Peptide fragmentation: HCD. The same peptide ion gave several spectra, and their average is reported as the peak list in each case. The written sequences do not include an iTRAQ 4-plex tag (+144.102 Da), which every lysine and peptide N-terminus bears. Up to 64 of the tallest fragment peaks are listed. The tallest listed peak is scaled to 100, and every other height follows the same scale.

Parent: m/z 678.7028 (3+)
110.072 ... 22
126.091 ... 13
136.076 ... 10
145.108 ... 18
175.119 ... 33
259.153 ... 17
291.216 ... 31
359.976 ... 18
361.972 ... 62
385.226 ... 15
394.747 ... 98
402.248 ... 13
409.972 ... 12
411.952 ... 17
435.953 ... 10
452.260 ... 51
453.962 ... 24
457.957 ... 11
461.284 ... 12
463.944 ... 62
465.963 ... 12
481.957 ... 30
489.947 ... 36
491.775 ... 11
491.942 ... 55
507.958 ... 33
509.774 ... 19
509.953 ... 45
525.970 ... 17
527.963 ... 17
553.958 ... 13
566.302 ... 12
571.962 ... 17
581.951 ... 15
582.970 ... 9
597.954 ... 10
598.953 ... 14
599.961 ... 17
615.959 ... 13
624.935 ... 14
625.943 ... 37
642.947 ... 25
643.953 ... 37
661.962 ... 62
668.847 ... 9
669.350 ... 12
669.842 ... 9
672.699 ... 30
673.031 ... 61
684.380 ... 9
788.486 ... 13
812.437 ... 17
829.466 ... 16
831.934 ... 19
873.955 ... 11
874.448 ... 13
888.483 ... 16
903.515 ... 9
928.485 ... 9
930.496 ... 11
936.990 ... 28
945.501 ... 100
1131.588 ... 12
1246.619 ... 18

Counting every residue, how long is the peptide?
Residue count: 13.

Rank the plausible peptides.
* NIKENEDDNKNIR (confidence 99%)

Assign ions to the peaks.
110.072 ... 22 [unassigned]
126.091 ... 13 [unassigned]
136.076 ... 10 [unassigned]
145.108 ... 18 [tag ion]
175.119 ... 33 [y1]
259.153 ... 17 [b1]
291.216 ... 31 [unassigned]
359.976 ... 18 [unassigned]
361.972 ... 62 [unassigned]
385.226 ... 15 [unassigned]
394.747 ... 98 [y5++]
402.248 ... 13 [y3]
409.972 ... 12 [unassigned]
411.952 ... 17 [unassigned]
435.953 ... 10 [unassigned]
452.260 ... 51 [y6++]
453.962 ... 24 [unassigned]
457.957 ... 11 [unassigned]
461.284 ... 12 [unassigned]
463.944 ... 62 [unassigned]
465.963 ... 12 [unassigned]
481.957 ... 30 [unassigned]
489.947 ... 36 [unassigned]
491.775 ... 11 [unassigned]
491.942 ... 55 [unassigned]
507.958 ... 33 [unassigned]
509.774 ... 19 [y7++]
509.953 ... 45 [unassigned]
525.970 ... 17 [unassigned]
527.963 ... 17 [unassigned]
553.958 ... 13 [unassigned]
566.302 ... 12 [b7++]
571.962 ... 17 [unassigned]
581.951 ... 15 [unassigned]
582.970 ... 9 [unassigned]
597.954 ... 10 [unassigned]
598.953 ... 14 [unassigned]
599.961 ... 17 [unassigned]
615.959 ... 13 [unassigned]
624.935 ... 14 [unassigned]
625.943 ... 37 [unassigned]
642.947 ... 25 [unassigned]
643.953 ... 37 [unassigned]
661.962 ... 62 [unassigned]
668.847 ... 9 [unassigned]
669.350 ... 12 [unassigned]
669.842 ... 9 [unassigned]
672.699 ... 30 [parent-H2O+++]
673.031 ... 61 [parent-NH3+++]
684.380 ... 9 [unassigned]
788.486 ... 13 [y5]
812.437 ... 17 [unassigned]
829.466 ... 16 [unassigned]
831.934 ... 19 [y11++]
873.955 ... 11 [b11++]
874.448 ... 13 [b11++ 13C]
888.483 ... 16 [y12++]
903.515 ... 9 [y6]
928.485 ... 9 [unassigned]
930.496 ... 11 [b12++]
936.990 ... 28 [unassigned]
945.501 ... 100 [unassigned]
1131.588 ... 12 [b7]
1246.619 ... 18 [b8]